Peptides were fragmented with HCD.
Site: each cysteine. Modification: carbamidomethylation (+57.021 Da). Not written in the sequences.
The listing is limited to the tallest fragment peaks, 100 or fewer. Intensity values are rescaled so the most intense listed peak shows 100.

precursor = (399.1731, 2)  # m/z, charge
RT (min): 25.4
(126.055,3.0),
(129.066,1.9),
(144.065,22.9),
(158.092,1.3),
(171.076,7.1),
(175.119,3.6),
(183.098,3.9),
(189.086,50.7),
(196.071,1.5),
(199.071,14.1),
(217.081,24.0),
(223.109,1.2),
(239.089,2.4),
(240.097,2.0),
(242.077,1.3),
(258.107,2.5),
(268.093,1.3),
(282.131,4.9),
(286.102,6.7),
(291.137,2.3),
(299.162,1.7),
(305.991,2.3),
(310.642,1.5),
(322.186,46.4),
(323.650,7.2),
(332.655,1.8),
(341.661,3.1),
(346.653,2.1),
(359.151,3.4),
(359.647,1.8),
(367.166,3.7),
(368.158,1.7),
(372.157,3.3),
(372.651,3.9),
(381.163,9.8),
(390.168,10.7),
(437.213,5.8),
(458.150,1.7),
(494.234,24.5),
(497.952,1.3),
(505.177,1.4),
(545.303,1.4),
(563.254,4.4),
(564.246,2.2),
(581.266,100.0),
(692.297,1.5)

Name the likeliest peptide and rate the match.
DTSGDFR (very strong)

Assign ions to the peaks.
158.092 y1-NH3; 175.119 y1; 189.086 a2; 199.071 b2-H2O; 217.081 b2; 282.131 y5-H2O(2+); 286.102 b3-H2O; 291.137 y5(2+); 322.186 y2; 332.655 y6-H2O(2+); 341.661 y6(2+); 390.168 precursor-H2O(2+); 437.213 y3; 458.150 b5-H2O; 494.234 y4; 563.254 y5-H2O; 581.266 y5

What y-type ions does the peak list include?
y1, y2, y3, y4, y5 and y6.

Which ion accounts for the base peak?
Ion y5 is the peak at m/z 581.266: the last 5 residues (SGDFR), charge 1+.